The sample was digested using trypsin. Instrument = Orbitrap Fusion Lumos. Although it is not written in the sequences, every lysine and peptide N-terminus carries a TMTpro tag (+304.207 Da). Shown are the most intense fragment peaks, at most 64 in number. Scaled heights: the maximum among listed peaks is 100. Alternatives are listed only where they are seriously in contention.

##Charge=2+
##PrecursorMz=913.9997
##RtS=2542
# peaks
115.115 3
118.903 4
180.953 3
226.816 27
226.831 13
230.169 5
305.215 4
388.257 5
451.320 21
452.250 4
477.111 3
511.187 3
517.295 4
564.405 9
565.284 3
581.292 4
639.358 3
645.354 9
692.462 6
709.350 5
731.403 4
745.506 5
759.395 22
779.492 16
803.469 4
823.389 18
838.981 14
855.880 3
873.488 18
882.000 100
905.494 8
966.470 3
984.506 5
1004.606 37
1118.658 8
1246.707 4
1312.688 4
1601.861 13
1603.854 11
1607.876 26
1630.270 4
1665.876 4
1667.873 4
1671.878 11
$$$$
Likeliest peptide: M(+15.99)EQNPQSQLK
Estimated probability: 99%
Error: -0.3 ppm
Share of listed intensity explained: 59%
Cleavages seen: 8 of 9
Neutral mass: 1825.985 Da
Ions assigned: 305.215: cleaved tag, 451.320: y1, 452.250: b1, 517.295: b2-CH4SO, 564.405: y2, 581.292: b2, 645.354: b3-CH4SO, 692.462: y3, 709.350: b3, 759.395: b4-CH4SO, 779.492: y4, 823.389: b4, 882.000: parent-CH4SO^2, 905.494: parent-NH3^2, 984.506: b6-CH4SO, 1004.606: y6, 1118.658: y7, 1246.707: y8, 1312.688: b9-CH4SO